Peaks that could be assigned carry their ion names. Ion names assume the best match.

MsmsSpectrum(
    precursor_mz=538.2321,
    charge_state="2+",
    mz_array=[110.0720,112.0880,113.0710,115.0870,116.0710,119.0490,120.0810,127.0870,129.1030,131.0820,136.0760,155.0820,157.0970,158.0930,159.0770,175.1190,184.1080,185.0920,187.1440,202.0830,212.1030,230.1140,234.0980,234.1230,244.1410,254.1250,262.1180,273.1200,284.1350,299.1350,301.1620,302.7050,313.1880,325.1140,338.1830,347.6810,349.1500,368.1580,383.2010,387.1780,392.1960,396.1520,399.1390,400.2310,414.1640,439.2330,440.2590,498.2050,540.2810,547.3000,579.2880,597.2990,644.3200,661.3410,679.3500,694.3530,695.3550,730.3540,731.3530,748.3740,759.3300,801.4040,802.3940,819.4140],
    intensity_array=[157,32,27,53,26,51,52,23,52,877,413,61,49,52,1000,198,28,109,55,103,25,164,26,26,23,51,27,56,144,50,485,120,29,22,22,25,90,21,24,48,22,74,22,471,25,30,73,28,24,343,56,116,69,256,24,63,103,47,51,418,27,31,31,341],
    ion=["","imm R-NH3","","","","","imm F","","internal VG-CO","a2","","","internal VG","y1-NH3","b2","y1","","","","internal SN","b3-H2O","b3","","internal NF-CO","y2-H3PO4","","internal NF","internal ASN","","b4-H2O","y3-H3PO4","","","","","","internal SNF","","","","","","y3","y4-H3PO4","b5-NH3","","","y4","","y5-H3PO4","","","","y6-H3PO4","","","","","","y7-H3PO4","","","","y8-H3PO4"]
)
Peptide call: SAASNFVGS[Phospho]R
Reliability: very high
Molecular formula: C41H67N14O18P
Mass error: +0.1 ppm
Matched intensity: 69%
Bonds covered: 5 of 9
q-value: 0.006
Order not shown by the fragments: S1-A2, S4-F6, G8-S9

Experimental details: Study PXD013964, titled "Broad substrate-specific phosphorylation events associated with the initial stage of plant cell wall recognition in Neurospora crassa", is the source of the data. The specimen is from Neurospora crassa. Sample conditions: strain: FGSC 2489; genotype: wild type; medium: Vogel's salts, pre-grown on 2% sucrose; treatment: glucomannodextrins; dose: 2 mM; time: 2 minute; extract: IMAC phosphopeptide enrichment. Proteins were subjected to digestion with trypsin. Data acquired on Q Exactive.